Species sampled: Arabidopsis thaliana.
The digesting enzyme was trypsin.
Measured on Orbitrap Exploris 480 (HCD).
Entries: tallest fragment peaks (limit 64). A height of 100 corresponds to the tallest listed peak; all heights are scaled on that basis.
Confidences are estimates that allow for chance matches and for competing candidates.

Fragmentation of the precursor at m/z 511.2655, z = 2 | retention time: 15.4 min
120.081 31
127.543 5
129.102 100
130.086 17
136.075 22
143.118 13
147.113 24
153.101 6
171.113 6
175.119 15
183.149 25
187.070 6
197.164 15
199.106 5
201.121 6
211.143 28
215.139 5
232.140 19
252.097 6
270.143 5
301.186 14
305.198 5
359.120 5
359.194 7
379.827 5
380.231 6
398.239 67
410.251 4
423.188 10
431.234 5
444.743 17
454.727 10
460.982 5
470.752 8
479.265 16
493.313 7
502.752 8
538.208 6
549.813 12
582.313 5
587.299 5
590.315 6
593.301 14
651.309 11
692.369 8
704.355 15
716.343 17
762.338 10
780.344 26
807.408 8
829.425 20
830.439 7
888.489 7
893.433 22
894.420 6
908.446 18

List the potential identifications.
KLELDM(ox)EK, probability 99%

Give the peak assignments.
129.10 -> y1-H2O, 780.34 -> y6, 147.11 -> y1, 893.43 -> y7, 829.43 -> y7-CH4SO, 130.09 -> y1-NH3, 716.34 -> y6-CH4SO, 479.27 -> prec-CH4SO²⁺, 651.31 -> y5, 423.19 -> y3, 762.34 -> y6-H2O, 502.75 -> prec-NH3²⁺, 359.19 -> y3-CH4SO, 538.21 -> y4, 582.31 -> b5-NH3

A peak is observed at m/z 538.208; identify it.
The peak at m/z 538.208 is assigned to y4, which represents the last 4 residues (DMEK), charge 1+.